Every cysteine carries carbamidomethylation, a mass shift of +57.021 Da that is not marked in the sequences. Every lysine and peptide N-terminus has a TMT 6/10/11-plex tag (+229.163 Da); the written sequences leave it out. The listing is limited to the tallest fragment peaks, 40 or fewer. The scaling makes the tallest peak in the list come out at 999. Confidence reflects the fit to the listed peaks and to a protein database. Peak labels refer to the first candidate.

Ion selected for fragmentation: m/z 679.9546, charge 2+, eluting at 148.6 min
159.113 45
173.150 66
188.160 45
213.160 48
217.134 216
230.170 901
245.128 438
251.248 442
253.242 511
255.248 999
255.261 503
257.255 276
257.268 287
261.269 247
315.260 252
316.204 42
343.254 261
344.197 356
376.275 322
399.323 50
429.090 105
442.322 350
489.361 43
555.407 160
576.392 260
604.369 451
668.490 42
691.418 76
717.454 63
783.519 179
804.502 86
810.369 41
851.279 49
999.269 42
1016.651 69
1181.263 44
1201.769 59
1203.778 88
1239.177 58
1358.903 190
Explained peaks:
- 376.275: y1
- 489.361: y2
- 576.392: y3
- 691.418: y4
- 804.502: y5
- 1016.651: y7
- 343.254: b1
- 442.322: b2
- 555.407: b3
- 668.490: b4
- 783.519: b5
- 315.260: a1
- 1358.903: precursor
- 230.170: intact tag
Candidate peptides:
1. IVLLDSLK [very high]
PTMs: only the fixed ones; Molecular formula: C58[13C]8H117N11[15N]2O16; Calculated mass: 1357.8950 Da; Backbone bonds with an ion: 7 of 7; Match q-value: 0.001; Source protein: Ribosomal RNA processing 12 homolog (A0A3Q2CC08); Protein's organism: Cyprinodon variegatus; Residues whose order the peaks leave open: none

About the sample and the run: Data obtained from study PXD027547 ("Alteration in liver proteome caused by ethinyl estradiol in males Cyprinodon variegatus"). Sampled organism(s): Cyprinodon variegatus. Sample details: run type: fraction series; material: liver; sex: male; TMT mix: 5 ethinyl estradiol 100 ng/L pools and 5 solvent control (DMSO) pools; time: 7 days exposure. Protease: trypsin. Mass spectrometer used: LTQ Orbitrap Elite.